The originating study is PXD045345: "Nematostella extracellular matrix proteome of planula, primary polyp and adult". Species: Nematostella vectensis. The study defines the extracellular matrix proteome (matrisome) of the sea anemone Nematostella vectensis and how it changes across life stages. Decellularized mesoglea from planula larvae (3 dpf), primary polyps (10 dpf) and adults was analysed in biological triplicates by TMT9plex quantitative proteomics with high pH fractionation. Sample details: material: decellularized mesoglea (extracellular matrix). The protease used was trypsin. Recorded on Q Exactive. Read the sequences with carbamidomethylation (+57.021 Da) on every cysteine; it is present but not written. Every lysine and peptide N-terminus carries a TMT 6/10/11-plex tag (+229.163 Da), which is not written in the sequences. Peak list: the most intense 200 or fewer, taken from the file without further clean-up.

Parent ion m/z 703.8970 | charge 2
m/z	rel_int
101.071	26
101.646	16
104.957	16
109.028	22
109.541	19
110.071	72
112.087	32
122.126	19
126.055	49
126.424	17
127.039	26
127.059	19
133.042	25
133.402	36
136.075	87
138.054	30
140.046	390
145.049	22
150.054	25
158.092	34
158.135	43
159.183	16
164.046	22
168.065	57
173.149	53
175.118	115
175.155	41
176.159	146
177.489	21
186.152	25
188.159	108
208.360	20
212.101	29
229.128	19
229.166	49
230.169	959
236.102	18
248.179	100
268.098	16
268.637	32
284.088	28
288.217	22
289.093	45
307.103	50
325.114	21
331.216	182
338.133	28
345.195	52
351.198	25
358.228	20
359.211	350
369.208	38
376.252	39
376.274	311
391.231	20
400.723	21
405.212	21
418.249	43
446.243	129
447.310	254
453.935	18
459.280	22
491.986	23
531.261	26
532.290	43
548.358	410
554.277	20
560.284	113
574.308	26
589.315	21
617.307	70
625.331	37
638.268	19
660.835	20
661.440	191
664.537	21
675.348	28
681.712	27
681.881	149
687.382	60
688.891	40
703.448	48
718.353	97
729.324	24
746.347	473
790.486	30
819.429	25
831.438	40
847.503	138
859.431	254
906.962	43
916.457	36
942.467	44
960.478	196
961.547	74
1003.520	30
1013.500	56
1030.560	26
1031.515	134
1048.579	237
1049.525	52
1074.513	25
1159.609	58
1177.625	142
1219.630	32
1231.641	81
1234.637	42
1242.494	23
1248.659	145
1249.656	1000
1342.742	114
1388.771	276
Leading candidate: ESNGEITAK - 99%
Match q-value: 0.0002
Protein's organism: Nematostella vectensis
Precursor neutral mass: 1405.779 Da
Residues whose order the peaks leave open: none
Labelled peaks: 230.169 (whole tag); 746.347 (b5); 548.358 (y3); 359.211 (b1); 376.274 (y1); 859.431 (b6); 447.310 (y2); 1048.579 (y8); 960.478 (b7); 661.440 (y4); 331.216 (a1); 847.503 (y6); 1031.515 (b8); 446.243 (b2); 560.284 (b3); 718.353 (a5); 961.547 (y7); 617.307 (b4); 1013.500 (b8-H2O); 942.467 (b7-H2O); 532.290 (a3); 418.249 (a2); 831.438 (a6); 1003.520 (a8); 790.486 (y5); 1030.560 (y8-H2O); 729.324 (b5-NH3); 589.315 (a4)